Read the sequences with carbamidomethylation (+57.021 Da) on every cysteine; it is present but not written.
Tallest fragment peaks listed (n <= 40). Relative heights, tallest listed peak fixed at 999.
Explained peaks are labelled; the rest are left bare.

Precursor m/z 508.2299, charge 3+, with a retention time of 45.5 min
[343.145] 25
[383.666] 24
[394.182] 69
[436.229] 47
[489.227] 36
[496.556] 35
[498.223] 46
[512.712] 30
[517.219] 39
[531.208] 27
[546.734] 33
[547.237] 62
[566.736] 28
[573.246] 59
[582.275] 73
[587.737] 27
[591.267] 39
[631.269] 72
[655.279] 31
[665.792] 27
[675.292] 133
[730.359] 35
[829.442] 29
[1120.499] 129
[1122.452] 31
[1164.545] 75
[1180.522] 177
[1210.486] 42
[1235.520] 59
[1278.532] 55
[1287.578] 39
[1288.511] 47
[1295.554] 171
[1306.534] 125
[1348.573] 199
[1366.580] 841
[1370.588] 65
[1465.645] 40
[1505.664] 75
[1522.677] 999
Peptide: unidentified
Precursor neutral mass: 1521.668 Da

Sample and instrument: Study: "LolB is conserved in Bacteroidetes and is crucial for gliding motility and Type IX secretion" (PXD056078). Taxonomy: Flavobacterium johnsoniae. Digestion of the proteins employed trypsin. Instrument: timsTOF Pro.